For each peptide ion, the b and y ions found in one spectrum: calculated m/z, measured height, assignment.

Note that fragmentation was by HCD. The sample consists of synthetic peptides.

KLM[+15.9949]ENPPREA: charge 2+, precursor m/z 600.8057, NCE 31
242.186 63 b2
389.222 44 b3
472.251 78 y4
480.216 68 y8²⁺
491.761 43 b8²⁺
518.264 52 b4
556.282 42 b9²⁺
569.304 999 y5
632.307 49 b5
683.347 290 y6
812.390 222 y7
959.425 282 y8
1072.509 142 y9

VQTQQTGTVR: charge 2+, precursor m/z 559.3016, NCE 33
175.119 62 y1
228.134 397 b2
274.187 28 y2
329.182 66 b3
375.235 20 y3
395.214 10 y7²⁺
432.257 155 y4
445.738 26 y8²⁺
457.241 10 b4
509.767 21 y9²⁺
533.304 239 y5
585.299 9 b5
661.363 261 y6
789.421 206 y7
890.469 999 y8
1018.528 18 y9

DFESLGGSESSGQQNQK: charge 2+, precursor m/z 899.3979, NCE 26
147.113 77 y1
263.103 298 b2
389.214 142 y3
392.145 230 b3
479.177 293 b4
517.273 120 y4
575.260 50 y11²⁺
592.261 88 b5
603.771 72 y12²⁺
649.283 64 b6
660.313 109 y13²⁺
702.353 261 y6
703.829 115 y14²⁺
768.350 58 y15²⁺
789.385 206 y7
876.417 337 y8
922.379 59 b9
1005.460 204 y9
1092.492 213 y10
1149.513 316 y11
1206.535 999 y12
1319.619 134 y13
1406.651 152 y14

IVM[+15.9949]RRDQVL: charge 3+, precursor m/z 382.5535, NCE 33
132.102 214 y1
213.160 40 b2
231.170 11 y2
336.702 18 b5²⁺
359.229 11 y3
393.733 17 y6²⁺
394.216 999 b6²⁺
458.245 534 b7²⁺
467.250 43 y7²⁺
507.779 15 b8²⁺
516.785 92 y8²⁺
630.357 4 y5
915.483 6 b7

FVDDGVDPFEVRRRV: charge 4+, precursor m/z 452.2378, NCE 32
118.086 10 y1
229.158 5 y5³⁺
247.144 65 b2
274.187 17 y2
293.698 5 y4²⁺
343.233 49 y5²⁺
353.545 420 y8³⁺
362.171 13 b3
391.888 13 y9³⁺
407.754 17 y6²⁺
424.911 8 y10³⁺
443.918 75 y11³⁺
477.198 6 b4
481.288 75 y7²⁺
482.260 24 y12³⁺
520.602 51 y13³⁺
529.815 999 y8²⁺
534.219 28 b5
553.625 5 y14³⁺
587.328 226 y9²⁺
636.862 38 y10²⁺
665.373 225 y11²⁺
722.886 82 y12²⁺
780.400 57 y13²⁺

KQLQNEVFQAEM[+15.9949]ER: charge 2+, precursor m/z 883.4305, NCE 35
175.119 785 y1
257.161 661 b2
304.162 293 y2
370.245 686 b3
451.197 377 y3
498.303 171 b4
580.240 156 y4
612.346 95 b5
651.277 486 y5
741.389 213 b6
779.335 433 y6
840.457 276 b7
926.404 999 y7
987.526 185 b8
1025.472 645 y8
1154.515 298 y9
1268.558 434 y10
1396.616 207 y11
1509.700 111 y12